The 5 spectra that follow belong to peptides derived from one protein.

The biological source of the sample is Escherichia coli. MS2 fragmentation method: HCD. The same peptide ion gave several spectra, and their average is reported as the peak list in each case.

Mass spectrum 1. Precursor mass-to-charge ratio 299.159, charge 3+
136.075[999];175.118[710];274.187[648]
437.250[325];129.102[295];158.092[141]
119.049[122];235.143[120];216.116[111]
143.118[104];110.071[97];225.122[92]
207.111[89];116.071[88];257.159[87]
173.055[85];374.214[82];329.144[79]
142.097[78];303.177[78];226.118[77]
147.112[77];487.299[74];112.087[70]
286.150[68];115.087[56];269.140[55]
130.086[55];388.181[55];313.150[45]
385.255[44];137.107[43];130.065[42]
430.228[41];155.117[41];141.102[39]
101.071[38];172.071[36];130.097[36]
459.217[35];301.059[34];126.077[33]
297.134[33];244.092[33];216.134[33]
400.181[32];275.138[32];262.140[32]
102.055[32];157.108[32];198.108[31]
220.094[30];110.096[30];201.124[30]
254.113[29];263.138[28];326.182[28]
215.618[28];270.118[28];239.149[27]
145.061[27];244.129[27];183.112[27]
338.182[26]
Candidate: SKDGAYVR
Estimated confidence: very high
Peaks accounted for:
- 175.118: y1
- 274.187: y2
- 437.250: y3
- 216.134: b2
- 388.181: b4
- 459.217: b5
- 157.108: y1-H2O
- 158.092: y1-NH3
- 257.159: y2-NH3
- 313.150: b3-H2O
- 145.061: internal DG-CO
- 173.055: internal DG
- 235.143: internal YV-CO
- 244.092: internal DGA
- 244.129: internal KD
- 263.138: internal YV
- 112.087: immonium R-NH3
- 136.075: immonium Y

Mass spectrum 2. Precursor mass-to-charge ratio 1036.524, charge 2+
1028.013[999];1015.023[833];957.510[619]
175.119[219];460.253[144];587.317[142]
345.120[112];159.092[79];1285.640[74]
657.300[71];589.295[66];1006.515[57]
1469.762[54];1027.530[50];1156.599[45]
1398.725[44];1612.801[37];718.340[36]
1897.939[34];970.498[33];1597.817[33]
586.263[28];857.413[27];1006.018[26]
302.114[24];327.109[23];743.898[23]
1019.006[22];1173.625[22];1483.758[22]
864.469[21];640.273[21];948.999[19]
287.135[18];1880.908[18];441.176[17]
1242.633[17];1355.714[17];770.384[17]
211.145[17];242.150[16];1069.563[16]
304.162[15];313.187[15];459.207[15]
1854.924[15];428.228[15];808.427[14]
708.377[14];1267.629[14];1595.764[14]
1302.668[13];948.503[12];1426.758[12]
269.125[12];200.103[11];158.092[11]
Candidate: [Carbamyl]-DWLQAIESVIREEGVER
Estimated confidence: very high
Peaks accounted for:
- 175.119: y1
- 304.162: y2
- 460.253: y4
- 589.295: y5
- 718.340: y6
- 1173.625: y10
- 587.317: y10++
- 1302.668: y11
- 708.377: y12++
- 743.898: y13++
- 864.469: y15++
- 957.510: y16++
- 345.120: b2
- 586.263: b4
- 657.300: b5
- 770.384: b6
- 1483.758: b12
- 1612.801: b13
- 1897.939: b16
- 158.092: y1-NH3
- 287.135: y2-NH3
- 857.413: y7-NH3
- 970.498: y8-NH3
- 1069.563: y9-NH3
- 1156.599: y10-NH3
- 1285.640: y11-NH3
- 1398.725: y12-NH3
- 1469.762: y13-NH3
- 1597.817: y14-NH3
- 948.503: y16-H2O++
- 948.999: y16-NH3++
- 327.109: b2-H2O
- 640.273: b5-NH3
- 1595.764: b13-NH3
- 1880.908: b16-NH3
- 1027.530: precursor-H2O++
- 1028.013: precursor-NH3++
- 200.103: internal QA
- 242.150: internal LQ
- 313.187: internal LQA
- 428.228: internal WLQ
- 159.092: immonium W

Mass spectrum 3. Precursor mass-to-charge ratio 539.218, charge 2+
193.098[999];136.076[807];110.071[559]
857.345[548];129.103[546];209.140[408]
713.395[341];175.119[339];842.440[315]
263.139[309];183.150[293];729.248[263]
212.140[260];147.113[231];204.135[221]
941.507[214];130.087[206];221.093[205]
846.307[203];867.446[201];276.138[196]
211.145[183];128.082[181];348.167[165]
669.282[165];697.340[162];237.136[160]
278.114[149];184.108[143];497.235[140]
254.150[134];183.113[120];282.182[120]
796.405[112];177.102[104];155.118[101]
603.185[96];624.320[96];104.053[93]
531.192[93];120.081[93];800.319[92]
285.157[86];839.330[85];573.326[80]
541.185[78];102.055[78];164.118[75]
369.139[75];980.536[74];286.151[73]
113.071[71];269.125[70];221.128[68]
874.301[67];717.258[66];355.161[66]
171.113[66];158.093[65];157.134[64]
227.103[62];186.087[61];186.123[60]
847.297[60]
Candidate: GYGMGDAAEGK with a sodium ion in place of a proton (+21.982 Da) (unlocalised)
Estimated confidence: very high
Peaks accounted for:
- 147.113: y1
- 204.135: y2
- 355.161: y3
- 497.235: y5
- 669.282: y7
- 800.319: y8
- 857.345: y9
- 221.093: b2
- 278.114: b3
- 874.301: b9
- 129.103: y1-H2O
- 130.087: y1-NH3
- 186.123: y2-H2O
- 839.330: y9-H2O
- 193.098: a2
- 846.307: a9
- 104.053: immonium M
- 136.076: immonium Y
- 847.297: a9 iso1

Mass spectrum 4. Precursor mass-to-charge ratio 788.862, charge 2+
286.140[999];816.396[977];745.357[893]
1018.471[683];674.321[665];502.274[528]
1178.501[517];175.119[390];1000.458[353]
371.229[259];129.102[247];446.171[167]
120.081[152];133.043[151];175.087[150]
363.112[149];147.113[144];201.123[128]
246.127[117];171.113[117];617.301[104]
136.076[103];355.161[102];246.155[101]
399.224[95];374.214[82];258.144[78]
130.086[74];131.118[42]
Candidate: IGDLC[Carbamidomethyl]W[Oxidation]AAGDQQAR
Estimated confidence: very high
Peaks accounted for:
- 175.119: y1
- 246.155: y2
- 374.214: y3
- 502.274: y4
- 617.301: y5
- 674.321: y6
- 745.357: y7
- 816.396: y8
- 1018.471: y9
- 1178.501: y10
- 171.113: b2
- 286.140: b3
- 399.224: b4
- 1000.458: y9-H2O
- 258.144: a3
- 371.229: a4
- 363.112: internal C[Carbamidomethyl]W[Oxidation]
- 446.171: internal GDLC[Carbamidomethyl]
- 133.043: immonium C(cam)

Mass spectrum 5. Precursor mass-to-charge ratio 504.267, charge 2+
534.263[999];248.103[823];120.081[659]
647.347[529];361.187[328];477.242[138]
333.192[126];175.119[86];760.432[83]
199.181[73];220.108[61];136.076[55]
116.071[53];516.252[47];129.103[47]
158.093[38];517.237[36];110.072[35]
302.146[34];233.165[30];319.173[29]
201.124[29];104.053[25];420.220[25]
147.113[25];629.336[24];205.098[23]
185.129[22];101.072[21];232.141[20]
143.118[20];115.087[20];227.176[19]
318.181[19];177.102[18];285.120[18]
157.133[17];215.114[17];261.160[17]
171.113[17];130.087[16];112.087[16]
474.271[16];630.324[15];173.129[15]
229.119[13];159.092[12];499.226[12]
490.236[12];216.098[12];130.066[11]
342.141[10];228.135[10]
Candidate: [Carbamyl]-GFLIGGTSGR
Estimated confidence: very high
Peaks accounted for:
- 175.119: y1
- 232.141: y2
- 319.173: y3
- 420.220: y4
- 477.242: y5
- 534.263: y6
- 647.347: y7
- 760.432: y8
- 248.103: b2
- 361.187: b3
- 474.271: b4
- 158.093: y1-NH3
- 215.114: y2-NH3
- 302.146: y3-NH3
- 516.252: y6-H2O
- 517.237: y6-NH3
- 629.336: y7-H2O
- 630.324: y7-NH3
- 220.108: a2
- 333.192: a3
- 143.118: internal IG-CO
- 171.113: internal IG
- 199.181: internal LI-CO
- 216.098: internal GGT
- 227.176: internal LI
- 228.135: internal IGG
- 233.165: internal FL-CO
- 261.160: internal FL
- 112.087: immonium R-NH3
- 120.081: immonium F

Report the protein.
Pyruvate dehydrogenase E1 component (aceE, P0AFG8).

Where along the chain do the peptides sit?
DWLQAIESVIREEGVER (16-32), SKDGAYVR (328-335), GYGMGDAAEGK (394-404), IGDLCWAAGDQQAR (608-621), GFLIGGTSGR (622-631).

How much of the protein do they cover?
7% (60 of 887 residues).